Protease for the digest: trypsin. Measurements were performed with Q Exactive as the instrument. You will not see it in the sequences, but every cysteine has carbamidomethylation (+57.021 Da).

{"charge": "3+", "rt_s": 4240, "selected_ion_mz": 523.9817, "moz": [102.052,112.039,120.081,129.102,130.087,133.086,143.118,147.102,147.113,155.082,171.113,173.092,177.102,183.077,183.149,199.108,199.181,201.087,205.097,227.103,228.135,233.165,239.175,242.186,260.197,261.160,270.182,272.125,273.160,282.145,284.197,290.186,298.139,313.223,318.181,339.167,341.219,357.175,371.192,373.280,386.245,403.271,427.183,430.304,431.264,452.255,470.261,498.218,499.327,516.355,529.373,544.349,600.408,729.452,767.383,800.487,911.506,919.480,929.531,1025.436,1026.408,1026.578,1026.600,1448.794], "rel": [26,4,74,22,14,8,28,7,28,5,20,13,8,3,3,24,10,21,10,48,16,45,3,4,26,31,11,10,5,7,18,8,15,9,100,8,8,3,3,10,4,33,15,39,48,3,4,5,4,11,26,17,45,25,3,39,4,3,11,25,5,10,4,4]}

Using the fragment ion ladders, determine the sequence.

Precursor m/z = 523.9817, charge = 3+, neutral mass = 1568.923 Da.

y ladder from the C-terminus, baseline water + proton = 19.018:
y1 147.113: +128.095 = K
y2 260.197: +113.084 = L/I
y3 373.280: +113.083 = L/I
y4 430.304: +57.024 = G
y5 529.373: +99.069 = V
y6 600.408: +71.035 = A
y7 729.452: +129.044 = E
y8 800.487: +71.035 = A
y9 929.531: +129.044 = E
y10 1026.578: +97.047 = P
Last y -> MH+ (whole peptide): 543.35 = a gap that this step does not resolve

b ladder (N-terminus first), start = proton (1.007):
b2 261.160: +260.153 = a gap, perhaps F + L/I
b3 318.181: +57.021 = G
b4 431.264: +113.083 = L/I
b5 544.349: +113.085 = L/I

From these steps alone: [gap 260.153]GLLPEAEAVGLLK. Any L could be I.

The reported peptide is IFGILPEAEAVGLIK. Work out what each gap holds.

260.153: IF, 260.152 by calculation
The peptide's calculated mass is 1568.918 Da.

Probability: 99%
Ion assignments: 318.181 (b3); 120.081 (imm. F); 431.264 (b4); 227.103 (PE internal); 600.408 (y6); 233.165 (a2); 430.304 (y4); 800.487 (y8); 403.271 (a4); 261.160 (b2); 143.118 (GI-CO internal); 147.113 (y1); 260.197 (y2); 529.373 (y5); 729.452 (y7); 199.108 (PE-CO internal); 129.102 (y1-H2O); 201.087 (EA internal); 171.113 (GI internal); 284.197 (GIL internal); 544.349 (b5); 228.135 (AVG internal); 298.139 (PEA internal); 427.183 (PEAE internal); 130.087 (y1-NH3); 173.092 (EA-CO internal); 516.355 (a5); 929.531 (y9); 270.182 (VGL internal); 205.097 (FG internal); 373.280 (y3); 1026.578 (y10); 272.125 (AEA internal); 177.102 (FG-CO internal); 341.219 (AVGL internal); 290.186 (a3); 498.218 (PEAEA internal); 242.186 (y2-H2O); 371.192 (AEAV internal); 183.077 (EA-H2O internal); 357.175 (EAVG internal)